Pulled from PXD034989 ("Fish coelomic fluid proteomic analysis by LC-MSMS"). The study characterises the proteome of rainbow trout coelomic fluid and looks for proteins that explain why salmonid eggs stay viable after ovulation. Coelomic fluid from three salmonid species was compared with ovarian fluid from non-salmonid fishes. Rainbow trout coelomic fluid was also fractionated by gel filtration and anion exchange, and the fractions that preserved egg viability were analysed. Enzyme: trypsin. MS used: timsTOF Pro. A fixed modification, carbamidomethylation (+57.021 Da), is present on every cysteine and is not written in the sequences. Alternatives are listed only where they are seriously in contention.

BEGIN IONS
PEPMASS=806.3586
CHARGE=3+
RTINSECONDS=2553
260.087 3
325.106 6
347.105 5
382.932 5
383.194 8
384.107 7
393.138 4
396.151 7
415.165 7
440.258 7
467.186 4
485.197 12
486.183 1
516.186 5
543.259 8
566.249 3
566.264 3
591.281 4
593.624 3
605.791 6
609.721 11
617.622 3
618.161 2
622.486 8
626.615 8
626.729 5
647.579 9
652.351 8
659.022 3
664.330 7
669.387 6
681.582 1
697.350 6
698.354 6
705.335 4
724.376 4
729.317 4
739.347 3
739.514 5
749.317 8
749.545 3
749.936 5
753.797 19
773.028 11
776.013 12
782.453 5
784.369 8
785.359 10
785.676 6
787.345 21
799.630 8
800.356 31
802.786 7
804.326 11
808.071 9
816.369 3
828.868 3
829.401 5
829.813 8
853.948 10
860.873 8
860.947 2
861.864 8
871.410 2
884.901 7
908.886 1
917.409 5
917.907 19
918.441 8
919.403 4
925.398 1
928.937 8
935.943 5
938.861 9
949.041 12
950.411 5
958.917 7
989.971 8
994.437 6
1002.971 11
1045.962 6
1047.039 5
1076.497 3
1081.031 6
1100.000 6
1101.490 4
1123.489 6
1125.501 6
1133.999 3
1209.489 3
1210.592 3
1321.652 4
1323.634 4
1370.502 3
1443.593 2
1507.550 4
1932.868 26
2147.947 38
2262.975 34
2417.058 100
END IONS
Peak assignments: y4 = 591.281, y5 = 705.335, y9 = 1209.489, y11^2 = 753.797, y12^2 = 804.326, y13^2 = 860.873, y14^2 = 917.409, y15 = 1932.868, y17^2 = 1045.962, y18 = 2147.947, y19 = 2262.975, y20^3 = 787.345, b6 = 485.197, b8 = 697.350, y6-H2O = 816.369, y14-NH3^2 = 908.886, y19-NH3^2 = 1123.489, b5-H2O = 396.151, b6-H2O = 467.186, b7-H2O = 566.264, parent-H2O^3 = 800.356, parent = 2417.058, int. DGS = 260.087
Sequence: GPDGSAVIITHCNM(+15.99)NENTEWR (prob. 99%)
Modified residues: oxidation on M14
Elemental formula: C99H153N31O36S2
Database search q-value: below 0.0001
Protein: Polypeptide N-acetylgalactosaminyltransferase (LOC106602388, A0A1S3RFA4)
Measured neutral mass: 2416.054 Da
Residues the ladder does not order: S5-A6, H11-C12, N13-E16, T18-R21